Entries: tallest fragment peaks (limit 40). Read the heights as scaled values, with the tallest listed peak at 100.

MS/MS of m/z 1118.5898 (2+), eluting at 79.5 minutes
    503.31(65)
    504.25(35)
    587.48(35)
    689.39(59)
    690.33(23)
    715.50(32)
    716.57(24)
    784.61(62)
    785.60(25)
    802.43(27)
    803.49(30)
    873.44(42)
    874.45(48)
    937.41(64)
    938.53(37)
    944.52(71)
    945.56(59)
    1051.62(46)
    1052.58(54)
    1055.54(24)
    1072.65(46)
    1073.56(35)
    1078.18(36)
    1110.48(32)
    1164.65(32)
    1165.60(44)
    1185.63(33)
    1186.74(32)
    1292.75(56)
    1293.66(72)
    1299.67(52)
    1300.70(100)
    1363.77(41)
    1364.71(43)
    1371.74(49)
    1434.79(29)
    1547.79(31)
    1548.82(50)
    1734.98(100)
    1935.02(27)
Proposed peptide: (+229.16)-K(+229.16)QC(+47.98)ANLQAAIADAEQR, fairly high
Theoretical neutral mass: 2235.1683 Da
Precursor error: -1.5 ppm
Matched intensity: 51%
Cleavages seen: 10 of 15
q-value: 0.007
Measured neutral mass: 2235.165 Da
Residues whose order the peaks leave open: C3-A4, A11-D12, A13-R16
Fragment matches:
mz,ion
503.31,y4
689.39,y6
802.43,y7
873.44,y8
944.52,y9
1072.65,y10
1185.63,y11
1299.67,y12
587.48,b1
715.50,b2
937.41,b4
1051.62,b5
1164.65,b6
1292.75,b7
1363.77,b8
1434.79,b9
1547.79,b10
1055.54,y10-NH3
690.33,y6 isotope
938.53,b4 isotope
1073.56,y10 isotope
1364.71,b8 isotope

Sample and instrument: organism=Homo sapiens. Sample details: fraction: 2. The proteins had been digested by trypsin. Peptides were fragmented with CID and the spectra were recorded on Orbitrap Fusion Lumos. Fragment masses are of low resolution, good to about 0.5 m/z.